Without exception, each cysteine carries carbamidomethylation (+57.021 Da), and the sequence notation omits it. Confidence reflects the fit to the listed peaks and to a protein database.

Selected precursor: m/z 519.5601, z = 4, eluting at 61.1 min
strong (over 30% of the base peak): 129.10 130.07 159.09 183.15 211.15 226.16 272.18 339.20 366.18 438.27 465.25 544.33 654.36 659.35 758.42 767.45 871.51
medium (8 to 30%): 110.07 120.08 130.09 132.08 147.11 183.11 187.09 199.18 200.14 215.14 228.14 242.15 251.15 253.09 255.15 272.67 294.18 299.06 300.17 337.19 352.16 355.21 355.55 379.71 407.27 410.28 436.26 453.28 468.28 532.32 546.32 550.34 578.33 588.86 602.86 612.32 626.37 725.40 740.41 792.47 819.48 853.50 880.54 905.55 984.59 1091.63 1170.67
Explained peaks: [(147.11, "y1 +K"), (294.18, "y2 +F"), (407.27, "y3 +L"), (544.33, "y4 +H"), (272.67, "y4++"), (659.35, "y5 +D"), (758.42, "y6 +V"), (379.71, "y6++"), (871.51, "y7 +L"), (436.26, "y7++"), (984.59, "y8 +L"), (1170.67, "y9 +W"), (819.48, "y13++"), (211.15, "b2 +PL"), (339.20, "b3 +Q"), (438.27, "b4 +V"), (792.47, "b7 +PKE"), (905.55, "b8 +I"), (453.28, "b8++"), (1091.63, "b9 +W"), (546.32, "b9++"), (602.86, "b10++ +L"), (129.10, "y1-H2O"), (130.09, "y1-NH3"), (740.41, "y6-H2O"), (853.50, "y7-H2O"), (183.15, "a2"), (410.28, "a4"), (200.14, "internal QV-CO"), (226.16, "internal PK"), (228.14, "internal QV"), (242.15, "internal LQ"), (251.15, "internal HL"), (253.09, "internal DH"), (272.18, "internal IW-CO"), (300.17, "internal IW"), (352.16, "internal VDH"), (366.18, "internal DHL"), (465.25, "internal LVDH"), (468.28, "internal PKEI"), (654.36, "internal PKEIW"), (767.45, "internal PKEIWL"), (110.07, "imm(H)"), (120.08, "imm(F)"), (159.09, "imm(W)")]
Possible identities:
1. PLQVPKEIWLLVDHLFK	99%
Mods: none; Elemental formula: C102H159N23O23; Explained intensity: 84%; Bonds covered: 13 of 16; Protein match: Inositol polyphosphate 5-phosphatase OCRL (OCRL, Q01968); Position in protein: 731-747; Neutral mass: 2074.211 Da

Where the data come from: Source organism: Homo sapiens. Enzymatic digestion was performed using trypsin. Ion dissociation was performed by HCD.